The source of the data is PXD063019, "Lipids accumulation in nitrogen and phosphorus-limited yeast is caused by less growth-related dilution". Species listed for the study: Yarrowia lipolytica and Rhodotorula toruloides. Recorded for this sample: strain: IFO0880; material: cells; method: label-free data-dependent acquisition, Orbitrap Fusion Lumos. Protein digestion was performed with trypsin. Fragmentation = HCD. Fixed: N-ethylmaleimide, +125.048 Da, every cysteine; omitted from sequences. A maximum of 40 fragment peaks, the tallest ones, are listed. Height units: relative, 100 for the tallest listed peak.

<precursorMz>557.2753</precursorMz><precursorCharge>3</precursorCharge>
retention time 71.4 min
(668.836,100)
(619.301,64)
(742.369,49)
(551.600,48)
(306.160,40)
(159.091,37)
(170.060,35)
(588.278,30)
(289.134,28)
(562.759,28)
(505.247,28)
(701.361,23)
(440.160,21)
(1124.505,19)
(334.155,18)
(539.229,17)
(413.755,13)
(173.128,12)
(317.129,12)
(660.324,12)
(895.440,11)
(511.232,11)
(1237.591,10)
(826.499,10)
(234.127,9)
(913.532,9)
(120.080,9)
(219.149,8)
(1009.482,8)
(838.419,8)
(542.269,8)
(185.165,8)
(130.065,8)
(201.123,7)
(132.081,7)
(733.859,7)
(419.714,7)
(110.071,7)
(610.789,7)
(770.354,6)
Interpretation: WFVLDNGHLSYYR
Probability correct: 0.99
Runners-up: -
Calculated monoisotopic mass: 1668.8049 Da; Explained intensity: 74%; Cleavages seen: 9 of 12; Protein: BY PROTMAP: gi|647398251|emb|CDR41975.1| RHTO0S06e08416g2_1 [Rhodosporidium toruloides] (FGENESH: predicted gene_3.517, A0A0K3CCC4); Location: 386-398; Measured neutral mass: 1668.804 Da
Interpreted peaks:
668.836 y11^2+
619.301 y10^2+
742.369 y12^2+
551.600 precursor-NH3^3+
306.160 a2
159.091 immonium W
588.278 y4
562.759 y9^2+
505.247 y8^2+
701.361 y5
1124.505 y9
334.155 b2
173.128 internal-LS-CO
660.324 y11-NH3^2+
895.440 y7
1237.591 y10
120.080 immonium F
1009.482 y8
838.419 y6
201.123 internal-LS
733.859 y12-NH3^2+
419.714 y6^2+
110.071 immonium H
610.789 y10-NH3^2+